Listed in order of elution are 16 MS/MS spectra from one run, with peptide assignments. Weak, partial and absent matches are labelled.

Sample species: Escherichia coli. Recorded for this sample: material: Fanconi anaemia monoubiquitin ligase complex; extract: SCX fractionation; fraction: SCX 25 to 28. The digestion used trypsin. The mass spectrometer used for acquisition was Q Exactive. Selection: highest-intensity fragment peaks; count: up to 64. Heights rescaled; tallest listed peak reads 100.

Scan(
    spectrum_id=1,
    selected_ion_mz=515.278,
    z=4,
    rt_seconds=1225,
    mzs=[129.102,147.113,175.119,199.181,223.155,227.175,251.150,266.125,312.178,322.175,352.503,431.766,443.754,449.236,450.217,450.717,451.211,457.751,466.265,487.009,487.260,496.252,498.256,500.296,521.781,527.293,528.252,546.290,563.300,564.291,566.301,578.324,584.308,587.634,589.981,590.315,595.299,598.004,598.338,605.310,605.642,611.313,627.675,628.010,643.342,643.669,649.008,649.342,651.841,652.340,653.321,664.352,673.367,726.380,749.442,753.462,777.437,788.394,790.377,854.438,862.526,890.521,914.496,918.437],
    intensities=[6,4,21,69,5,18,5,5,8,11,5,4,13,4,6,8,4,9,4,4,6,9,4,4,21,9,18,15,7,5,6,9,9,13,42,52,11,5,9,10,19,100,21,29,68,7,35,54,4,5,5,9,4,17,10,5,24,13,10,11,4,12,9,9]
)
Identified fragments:
ion	m/z
y1	175.119
a2	223.155
b2	251.150
y17++++	487.009
y17++++ M+1	487.260
y10++	578.324
y17+++	649.008
y17+++ M+1	649.342
y5	664.352
b6-H2O	673.367
y6	777.437
y7	890.521
Top hit: LHQQALPDGAHILINDFR, tentative

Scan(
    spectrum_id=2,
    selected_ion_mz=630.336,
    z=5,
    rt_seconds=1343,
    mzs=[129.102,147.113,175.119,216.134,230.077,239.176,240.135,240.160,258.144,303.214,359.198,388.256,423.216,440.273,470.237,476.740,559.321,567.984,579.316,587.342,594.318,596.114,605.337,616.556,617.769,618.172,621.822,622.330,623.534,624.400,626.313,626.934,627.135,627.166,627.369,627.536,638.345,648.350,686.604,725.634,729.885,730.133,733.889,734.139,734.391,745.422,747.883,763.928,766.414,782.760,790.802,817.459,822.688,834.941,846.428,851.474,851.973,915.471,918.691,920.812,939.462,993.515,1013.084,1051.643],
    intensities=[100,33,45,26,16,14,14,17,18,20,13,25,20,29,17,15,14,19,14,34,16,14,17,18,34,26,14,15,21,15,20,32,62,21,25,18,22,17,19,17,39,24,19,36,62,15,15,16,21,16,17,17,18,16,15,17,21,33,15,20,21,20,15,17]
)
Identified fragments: no assignments
Top hit: not identified

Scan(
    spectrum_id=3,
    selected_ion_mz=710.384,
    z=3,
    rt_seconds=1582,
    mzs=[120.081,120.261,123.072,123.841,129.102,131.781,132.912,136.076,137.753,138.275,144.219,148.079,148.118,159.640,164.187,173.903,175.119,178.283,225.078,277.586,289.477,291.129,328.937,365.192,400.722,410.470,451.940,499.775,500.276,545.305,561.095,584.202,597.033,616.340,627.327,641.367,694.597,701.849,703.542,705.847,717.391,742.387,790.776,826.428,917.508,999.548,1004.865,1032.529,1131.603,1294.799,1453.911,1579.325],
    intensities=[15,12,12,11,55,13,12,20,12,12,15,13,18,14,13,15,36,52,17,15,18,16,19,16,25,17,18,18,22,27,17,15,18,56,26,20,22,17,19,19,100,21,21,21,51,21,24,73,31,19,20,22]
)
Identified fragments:
ion	m/z
imm. Y	136.076
y1	175.119
b8++	499.775
b8++ M+1	500.276
y4	545.305
y5	616.340
y6	717.391
y8	917.508
y9	1032.529
y10	1131.603
Top hit: KHYKEALQVDSLTAIQER, fairly confident

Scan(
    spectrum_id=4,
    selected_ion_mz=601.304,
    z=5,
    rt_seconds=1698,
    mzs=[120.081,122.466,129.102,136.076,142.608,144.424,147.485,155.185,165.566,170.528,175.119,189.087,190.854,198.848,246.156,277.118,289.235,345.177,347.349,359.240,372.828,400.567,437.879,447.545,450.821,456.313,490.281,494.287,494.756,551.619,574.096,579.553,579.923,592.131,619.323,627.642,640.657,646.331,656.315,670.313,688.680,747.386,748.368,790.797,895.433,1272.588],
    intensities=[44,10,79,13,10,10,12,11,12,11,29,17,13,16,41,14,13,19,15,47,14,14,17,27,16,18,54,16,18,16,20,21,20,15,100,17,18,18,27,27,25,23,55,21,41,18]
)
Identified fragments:
ion	m/z
imm. F	120.081
imm. Y	136.076
y1	175.119
a2	189.087
y2	246.156
internal FE	277.118
b3	345.177
y3	359.240
y4	490.281
y5	619.323
b11++	670.313
y13++	747.386
y6	748.368
y7	895.433
Top hit: TDKVYYHHTGHIGGIKQATFEEMIAR, fairly confident

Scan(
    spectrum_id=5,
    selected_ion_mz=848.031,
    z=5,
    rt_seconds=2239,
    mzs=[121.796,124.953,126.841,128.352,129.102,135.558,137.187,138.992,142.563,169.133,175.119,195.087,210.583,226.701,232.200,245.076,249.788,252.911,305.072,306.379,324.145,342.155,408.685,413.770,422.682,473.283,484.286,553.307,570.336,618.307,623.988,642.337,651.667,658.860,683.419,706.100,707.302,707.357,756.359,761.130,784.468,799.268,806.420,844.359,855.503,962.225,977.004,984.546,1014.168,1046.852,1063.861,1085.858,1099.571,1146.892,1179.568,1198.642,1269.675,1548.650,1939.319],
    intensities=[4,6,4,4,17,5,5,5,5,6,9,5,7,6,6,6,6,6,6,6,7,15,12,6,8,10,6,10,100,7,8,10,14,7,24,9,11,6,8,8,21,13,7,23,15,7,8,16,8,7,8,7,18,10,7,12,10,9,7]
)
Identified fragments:
ion	m/z
y1	175.119
internal GH	195.087
internal DE	245.076
b3-H2O	324.145
b3	342.155
b8++	422.682
y4	473.283
y5-NH3	553.307
y5	570.336
b17+++	618.307
y6	683.419
b7	707.302
b14++	756.359
y7	784.468
b8	844.359
y8	855.503
y9	984.546
y10	1099.571
y11	1198.642
y12	1269.675
Top hit: FGHHGGNHPVKDVEKNVVM[Oxidation]ITAQNHGFAVDEATLPANLR, fairly confident

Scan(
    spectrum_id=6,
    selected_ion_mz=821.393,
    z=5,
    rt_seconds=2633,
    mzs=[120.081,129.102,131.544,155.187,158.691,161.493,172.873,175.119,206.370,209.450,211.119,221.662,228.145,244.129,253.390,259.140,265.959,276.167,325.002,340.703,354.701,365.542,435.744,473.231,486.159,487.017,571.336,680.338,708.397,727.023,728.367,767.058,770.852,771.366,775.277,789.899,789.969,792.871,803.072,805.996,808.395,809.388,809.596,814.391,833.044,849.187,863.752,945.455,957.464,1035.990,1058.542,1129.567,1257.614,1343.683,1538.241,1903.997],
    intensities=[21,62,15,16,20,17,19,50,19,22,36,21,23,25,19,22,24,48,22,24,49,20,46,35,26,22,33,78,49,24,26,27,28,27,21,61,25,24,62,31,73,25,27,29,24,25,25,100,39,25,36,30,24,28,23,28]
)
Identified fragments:
ion	m/z
imm. F	120.081
y1	175.119
b2-NH3	211.119
b2	228.145
y2-NH3	259.140
y2	276.167
b6++	354.701
y8++	473.231
b5	571.336
y6	680.338
b6	708.397
y7	808.395
y8	945.455
y9	1058.542
y10	1129.567
Top hit: ARPFVHIMQDKDIEENYHAQFM[Oxidation]EQALHQAGFETR, tentative; or ARPFVHIM[Oxidation]QDKDIEENYHAQFMEQALHQAGFETR, tentative
Too few site-determining ions to place the modification firmly.

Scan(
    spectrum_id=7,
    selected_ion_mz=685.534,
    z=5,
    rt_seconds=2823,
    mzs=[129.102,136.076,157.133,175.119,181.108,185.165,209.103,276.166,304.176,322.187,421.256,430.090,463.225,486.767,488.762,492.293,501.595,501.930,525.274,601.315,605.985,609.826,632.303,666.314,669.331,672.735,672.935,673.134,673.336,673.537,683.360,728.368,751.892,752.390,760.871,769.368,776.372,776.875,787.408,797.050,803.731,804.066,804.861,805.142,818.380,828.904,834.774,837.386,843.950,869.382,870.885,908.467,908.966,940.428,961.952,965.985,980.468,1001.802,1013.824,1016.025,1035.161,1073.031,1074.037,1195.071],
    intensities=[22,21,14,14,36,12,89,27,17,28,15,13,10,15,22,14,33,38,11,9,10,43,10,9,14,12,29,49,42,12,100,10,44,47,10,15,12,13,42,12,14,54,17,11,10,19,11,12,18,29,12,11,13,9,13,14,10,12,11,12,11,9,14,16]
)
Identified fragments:
ion	m/z
y1	175.119
a2	181.108
b2	209.103
y2	276.166
b3-H2O	304.176
b3	322.187
b4	421.256
b9++	486.767
y8++	488.762
b5	492.293
y12+++	501.595
y12+++ M+1	501.930
y13+++	525.274
y15+++	605.985
y10++	609.826
parent-CH4SO^5	672.735
parent-CH4SO^5 M+1	672.935
parent-CH4SO^5 M+2	673.134
parent-CH4SO^5 M+3	673.336
y11++	683.360
y12++	751.892
y12++ M+1	752.390
y13++	787.408
b14++	804.861
y14++	843.950
b15++	869.382
y15++	908.467
y15++ M+1	908.966
y23+++	940.428
y16++	965.985
y25+++	1001.802
y18++	1073.031
Top hit: HAIVAITEHM[Oxidation]C[Carbamidomethyl]DVDELAHFIEKETGRETR, confident

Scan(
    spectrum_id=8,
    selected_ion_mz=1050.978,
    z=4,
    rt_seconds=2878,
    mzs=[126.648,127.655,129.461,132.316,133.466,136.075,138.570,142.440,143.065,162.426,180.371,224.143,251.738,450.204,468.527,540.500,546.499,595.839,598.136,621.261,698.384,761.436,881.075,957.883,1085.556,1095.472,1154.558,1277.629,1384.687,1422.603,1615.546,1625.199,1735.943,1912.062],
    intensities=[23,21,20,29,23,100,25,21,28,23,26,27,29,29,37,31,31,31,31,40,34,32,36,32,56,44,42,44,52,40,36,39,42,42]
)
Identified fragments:
ion	m/z
imm. Y	136.075
b10-NH3++	621.261
y10	1085.556
b9	1095.472
y13	1384.687
Top hit: M[Oxidation]YGEKQENVYYYITTLNENYHM[Oxidation]PAMPEGAEEGIRK, tentative

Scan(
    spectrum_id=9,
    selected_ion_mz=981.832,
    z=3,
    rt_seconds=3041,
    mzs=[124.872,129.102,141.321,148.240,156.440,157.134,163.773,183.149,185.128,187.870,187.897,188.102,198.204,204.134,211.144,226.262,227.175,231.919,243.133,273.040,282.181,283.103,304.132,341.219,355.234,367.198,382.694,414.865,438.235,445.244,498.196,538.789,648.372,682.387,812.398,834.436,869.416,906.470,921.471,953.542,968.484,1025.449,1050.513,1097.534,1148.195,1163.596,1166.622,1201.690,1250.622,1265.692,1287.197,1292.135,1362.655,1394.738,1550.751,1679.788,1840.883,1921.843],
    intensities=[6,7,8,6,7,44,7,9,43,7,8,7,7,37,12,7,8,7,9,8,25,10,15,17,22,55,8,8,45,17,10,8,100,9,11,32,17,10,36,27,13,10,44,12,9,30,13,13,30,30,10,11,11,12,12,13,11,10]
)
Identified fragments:
ion	m/z
y1-H2O	129.102
a2	157.134
internal PL-CO	183.149
b2	185.128
y2	204.134
internal PL	211.144
internal II	227.175
internal LE	243.133
internal PLA	282.181
internal GVM[Oxidation]	304.132
b4	355.234
y3	367.198
y4	438.235
internal PLAY	445.244
y6	648.372
y8	834.436
y9	921.471
y10	1050.513
y11	1163.596
b11	1166.622
b12-CH4SO	1201.690
y12	1250.622
b12	1265.692
b13	1394.738
Top hit: AIIGVM[Oxidation]VESHLVEGNQSLESGEPLAYGK, confident

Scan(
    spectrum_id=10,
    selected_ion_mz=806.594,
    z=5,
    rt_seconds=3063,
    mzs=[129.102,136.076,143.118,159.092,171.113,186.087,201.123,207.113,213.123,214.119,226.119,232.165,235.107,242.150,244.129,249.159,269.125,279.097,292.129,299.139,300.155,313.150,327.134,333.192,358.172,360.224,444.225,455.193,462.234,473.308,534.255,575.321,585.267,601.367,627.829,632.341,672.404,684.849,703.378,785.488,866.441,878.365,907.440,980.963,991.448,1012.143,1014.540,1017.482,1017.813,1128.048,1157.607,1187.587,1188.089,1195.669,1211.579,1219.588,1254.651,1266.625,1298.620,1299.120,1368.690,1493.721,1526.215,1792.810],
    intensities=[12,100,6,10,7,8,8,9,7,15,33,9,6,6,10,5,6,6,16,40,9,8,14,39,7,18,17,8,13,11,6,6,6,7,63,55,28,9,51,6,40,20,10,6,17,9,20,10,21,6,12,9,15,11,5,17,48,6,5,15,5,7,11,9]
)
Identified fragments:
ion	m/z
y1-H2O	129.102
imm. Y	136.076
internal GI-CO	143.118
imm. W	159.092
internal GI	171.113
internal QG	186.087
internal YA-CO	207.113
internal YA	235.107
internal AGI	242.150
internal YQ	292.129
a2	299.139
internal GIE	300.155
b2	327.134
y2	333.192
y3-H2O	444.225
b3	455.193
y3	462.234
y4	575.321
y5	632.341
y6	703.378
y7	866.441
b16++	907.440
b17++	980.963
b26+++	1017.482
b26+++ M+1	1017.813
Top hit: YYQGTPSPVKHPELTDM[Oxidation]VIFRENSEDIYAGIEWK, fairly confident

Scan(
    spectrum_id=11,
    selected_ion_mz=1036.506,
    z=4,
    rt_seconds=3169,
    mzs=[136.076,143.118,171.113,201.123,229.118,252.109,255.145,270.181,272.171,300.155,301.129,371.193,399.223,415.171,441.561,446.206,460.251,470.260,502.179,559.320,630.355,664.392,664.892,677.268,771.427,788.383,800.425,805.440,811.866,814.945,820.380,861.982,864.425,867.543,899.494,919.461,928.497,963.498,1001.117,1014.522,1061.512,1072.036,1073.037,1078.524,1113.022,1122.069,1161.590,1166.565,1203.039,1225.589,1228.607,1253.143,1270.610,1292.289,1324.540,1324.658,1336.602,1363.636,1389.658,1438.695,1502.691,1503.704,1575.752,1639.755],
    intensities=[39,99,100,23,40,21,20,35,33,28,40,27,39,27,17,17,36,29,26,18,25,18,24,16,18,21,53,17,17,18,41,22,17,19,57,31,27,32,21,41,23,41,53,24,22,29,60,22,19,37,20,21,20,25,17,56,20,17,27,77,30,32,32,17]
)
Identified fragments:
ion	m/z
imm. Y	136.076
a2	143.118
b2	171.113
internal SI	201.123
internal VE	229.118
internal HN	252.109
y2-NH3	255.145
b3	270.181
y2	272.171
internal VEA	300.155
internal YH	301.129
b4	399.223
internal YHN	415.171
y4	460.251
b5	470.260
y5	559.320
y6	630.355
y14-CH4SO++	788.383
y8-CH4SO	800.425
b15-H2O++	805.440
y14-NH3++	811.866
y14++	820.380
b16-H2O++	861.982
y8	864.425
b8	867.543
y9-CH4SO	899.494
b17++	928.497
y9	963.498
b19++	1014.522
b20++	1072.036
y10	1078.524
y11-CH4SO	1161.590
y11	1225.589
y12-CH4SO	1324.658
y13-CH4SO	1438.695
y13	1502.691
y13 M+1	1503.704
y14-CH4SO	1575.752
y14	1639.755
Top hit: AVVEALKRYPEVNASIDGDDVVYHNYFDVSM[Oxidation]AVSTPR, confident

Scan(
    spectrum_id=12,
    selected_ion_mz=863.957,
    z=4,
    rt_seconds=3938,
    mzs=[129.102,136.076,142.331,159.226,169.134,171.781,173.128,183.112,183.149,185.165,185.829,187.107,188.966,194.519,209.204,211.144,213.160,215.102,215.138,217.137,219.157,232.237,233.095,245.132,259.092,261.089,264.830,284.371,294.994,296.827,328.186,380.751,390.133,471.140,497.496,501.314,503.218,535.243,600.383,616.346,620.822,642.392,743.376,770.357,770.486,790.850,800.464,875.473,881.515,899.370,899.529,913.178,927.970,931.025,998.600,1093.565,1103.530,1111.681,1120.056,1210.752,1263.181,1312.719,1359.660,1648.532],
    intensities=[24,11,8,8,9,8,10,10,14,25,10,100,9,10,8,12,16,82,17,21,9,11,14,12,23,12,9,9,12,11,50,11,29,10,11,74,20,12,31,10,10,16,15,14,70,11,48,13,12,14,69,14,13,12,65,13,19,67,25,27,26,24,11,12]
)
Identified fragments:
ion	m/z
y1-H2O	129.102
imm. Y	136.076
internal VL-CO	185.165
a2	187.107
internal VL	213.160
b2	215.102
internal LM-CO	217.137
internal ME-CO	233.095
internal LM	245.132
internal EE	259.092
internal ME	261.089
b3	328.186
internal MEE	390.133
y4	501.314
internal LMEE	503.218
y5	600.383
y7	770.486
y8-H2O	881.515
y8	899.529
y9	998.600
y10	1111.681
y11	1210.752
Top hit: DVLMEEIVANYHANTKDAEVVLVEGLVPTRK, fairly confident

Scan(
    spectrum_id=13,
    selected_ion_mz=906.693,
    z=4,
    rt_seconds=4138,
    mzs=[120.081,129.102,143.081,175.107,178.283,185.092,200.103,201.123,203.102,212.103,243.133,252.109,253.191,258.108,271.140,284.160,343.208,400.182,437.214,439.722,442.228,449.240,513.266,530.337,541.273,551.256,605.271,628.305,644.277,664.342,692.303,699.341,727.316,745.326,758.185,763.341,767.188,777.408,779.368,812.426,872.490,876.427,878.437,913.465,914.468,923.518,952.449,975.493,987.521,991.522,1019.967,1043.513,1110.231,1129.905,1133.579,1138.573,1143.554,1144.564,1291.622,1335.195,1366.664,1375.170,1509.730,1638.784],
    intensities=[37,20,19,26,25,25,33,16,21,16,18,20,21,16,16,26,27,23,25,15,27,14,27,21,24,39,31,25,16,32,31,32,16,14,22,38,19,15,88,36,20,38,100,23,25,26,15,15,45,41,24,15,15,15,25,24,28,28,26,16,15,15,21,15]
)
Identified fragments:
ion	m/z
imm. F	120.081
b2	143.081
b3	200.103
internal GAE	258.108
b4	271.140
b5	400.182
b6	513.266
y5-CH4SO	541.273
y5	605.271
y6-CH4SO	628.305
y6	692.303
y7-CH4SO	699.341
y7-H2O	745.326
y7	763.341
y8-CH4SO	812.426
y8	876.427
y9	975.493
Top hit: AAGAELVGM[Oxidation]EDLADQIKKGEMNFDVVIASPDAM[Oxidation]R, tentative; or AAGAELVGMEDLADQIKKGEM[Oxidation]NFDVVIASPDAM[Oxidation]R, tentative
Too few site-determining ions to place the modification firmly.

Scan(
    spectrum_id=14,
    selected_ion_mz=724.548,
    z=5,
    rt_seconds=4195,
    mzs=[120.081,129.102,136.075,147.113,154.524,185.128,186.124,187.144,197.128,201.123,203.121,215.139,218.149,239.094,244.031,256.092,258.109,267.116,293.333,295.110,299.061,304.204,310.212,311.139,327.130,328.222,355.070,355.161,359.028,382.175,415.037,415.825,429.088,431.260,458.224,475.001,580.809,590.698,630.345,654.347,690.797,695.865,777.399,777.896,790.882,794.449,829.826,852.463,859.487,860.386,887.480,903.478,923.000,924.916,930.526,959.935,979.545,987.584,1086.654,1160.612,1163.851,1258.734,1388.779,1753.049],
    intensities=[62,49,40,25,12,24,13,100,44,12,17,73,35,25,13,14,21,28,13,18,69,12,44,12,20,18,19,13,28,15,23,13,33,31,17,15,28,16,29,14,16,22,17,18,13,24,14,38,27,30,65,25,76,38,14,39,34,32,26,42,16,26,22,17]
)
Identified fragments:
ion	m/z
imm. F	120.081
y1-H2O	129.102
imm. Y	136.075
y1	147.113
y2-NH3	201.123
y2	218.149
internal PEQ	355.161
internal AFY	382.175
y11++	580.809
y12++	630.345
b12++	690.797
y13++	695.865
y14++	777.399
y14++ M+1	777.896
b15++	860.386
y8	903.478
b17++	959.935
y11	1160.612
Top hit: GFKGIM[Oxidation]EGEYDHLPEQAFYMVGSIEEAVEKAK, fairly confident

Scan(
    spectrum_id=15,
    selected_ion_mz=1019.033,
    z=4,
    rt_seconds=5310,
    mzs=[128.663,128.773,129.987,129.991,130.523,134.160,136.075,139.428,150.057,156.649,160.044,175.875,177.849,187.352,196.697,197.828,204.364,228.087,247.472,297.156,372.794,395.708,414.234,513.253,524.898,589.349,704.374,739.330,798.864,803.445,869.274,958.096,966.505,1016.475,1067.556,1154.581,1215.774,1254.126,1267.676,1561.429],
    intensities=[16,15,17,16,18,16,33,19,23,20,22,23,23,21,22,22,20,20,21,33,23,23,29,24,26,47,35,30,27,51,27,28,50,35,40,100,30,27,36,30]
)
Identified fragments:
ion	m/z
imm. Y	136.075
y5	589.349
y6	704.374
y7	803.445
y8	966.505
y9	1067.556
y10	1154.581
b26++	1254.126
y11	1267.676
Top hit: LGASVVGFSDSANTSLGKKGETLADTISVISTYVDAIVMR, tentative

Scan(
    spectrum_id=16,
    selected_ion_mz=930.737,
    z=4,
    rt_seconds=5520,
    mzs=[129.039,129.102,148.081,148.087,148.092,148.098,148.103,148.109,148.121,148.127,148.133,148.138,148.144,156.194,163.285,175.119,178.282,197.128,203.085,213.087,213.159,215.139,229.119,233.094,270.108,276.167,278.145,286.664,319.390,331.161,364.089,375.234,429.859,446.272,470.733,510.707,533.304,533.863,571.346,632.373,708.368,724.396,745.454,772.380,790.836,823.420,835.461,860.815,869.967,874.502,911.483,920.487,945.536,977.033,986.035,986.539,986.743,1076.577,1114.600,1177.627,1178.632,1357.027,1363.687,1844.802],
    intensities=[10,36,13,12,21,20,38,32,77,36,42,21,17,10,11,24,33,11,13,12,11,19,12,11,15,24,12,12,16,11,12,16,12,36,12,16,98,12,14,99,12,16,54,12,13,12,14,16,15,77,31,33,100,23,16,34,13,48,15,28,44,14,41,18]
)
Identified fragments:
ion	m/z
y1	175.119
internal MA	203.085
internal LV	213.159
a2	215.139
internal VE	229.119
internal TM	233.094
y2	276.167
y3	375.234
y4	446.272
y5	533.304
b5	571.346
y6	632.373
y7	745.454
b16++	835.461
b17-H2O++	869.967
y8	874.502
b18-H2O++	920.487
y9	945.536
b19-H2O++	977.033
b19++	986.035
b19++ M+1	986.539
y10	1076.577
b10	1114.600
y11	1177.627
y13	1363.687
Top hit: EIKSLIEDSVGKVDVGSTLVESAGETMAEIVSAVTR, fairly confident